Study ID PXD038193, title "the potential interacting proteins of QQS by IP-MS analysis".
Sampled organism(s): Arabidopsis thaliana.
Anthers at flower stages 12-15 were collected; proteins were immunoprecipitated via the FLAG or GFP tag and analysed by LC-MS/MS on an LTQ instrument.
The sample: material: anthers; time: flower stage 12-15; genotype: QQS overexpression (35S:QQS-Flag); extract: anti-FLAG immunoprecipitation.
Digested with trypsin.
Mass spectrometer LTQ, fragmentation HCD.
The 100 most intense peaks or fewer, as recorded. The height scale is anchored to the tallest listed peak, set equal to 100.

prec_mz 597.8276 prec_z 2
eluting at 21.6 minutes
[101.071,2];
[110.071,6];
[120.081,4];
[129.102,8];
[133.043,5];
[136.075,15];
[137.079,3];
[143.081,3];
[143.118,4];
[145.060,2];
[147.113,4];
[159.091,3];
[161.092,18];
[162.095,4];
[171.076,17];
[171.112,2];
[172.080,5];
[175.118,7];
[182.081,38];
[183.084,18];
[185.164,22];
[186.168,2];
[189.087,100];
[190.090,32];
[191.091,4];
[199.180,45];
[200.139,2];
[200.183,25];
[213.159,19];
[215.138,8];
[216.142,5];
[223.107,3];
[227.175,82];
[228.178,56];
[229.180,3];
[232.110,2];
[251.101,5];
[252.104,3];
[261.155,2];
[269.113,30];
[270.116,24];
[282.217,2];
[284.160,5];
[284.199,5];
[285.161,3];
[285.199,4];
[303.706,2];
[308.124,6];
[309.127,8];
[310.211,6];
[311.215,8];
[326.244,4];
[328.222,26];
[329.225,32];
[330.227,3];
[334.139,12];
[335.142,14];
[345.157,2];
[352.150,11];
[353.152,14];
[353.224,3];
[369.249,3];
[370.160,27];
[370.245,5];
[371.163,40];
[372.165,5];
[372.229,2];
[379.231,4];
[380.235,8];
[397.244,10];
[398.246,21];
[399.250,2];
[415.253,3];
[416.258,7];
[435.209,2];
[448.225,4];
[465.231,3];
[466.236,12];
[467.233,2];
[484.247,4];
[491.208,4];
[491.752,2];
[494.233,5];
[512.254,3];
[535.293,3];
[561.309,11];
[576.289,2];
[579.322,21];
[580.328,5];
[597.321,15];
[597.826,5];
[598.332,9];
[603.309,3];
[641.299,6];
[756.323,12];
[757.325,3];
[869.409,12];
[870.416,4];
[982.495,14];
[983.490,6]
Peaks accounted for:
mz,ion
175.118,y1
512.254,y4
641.299,y5
756.323,y6
869.409,y7
435.209,y7^2
982.495,y8
491.752,y8^2
213.159,b2
326.244,b3
185.164,a2
597.826,p^2
110.071,imm(H)
186.168,a2 M+1
757.325,y6 M+1
870.416,y7 M+1
983.490,y8 M+1
Rank 1: VIILDEAHER
Confidence: almost certain, 98%
Molecular formula: C52H87N15O17; Error: +0.2 ppm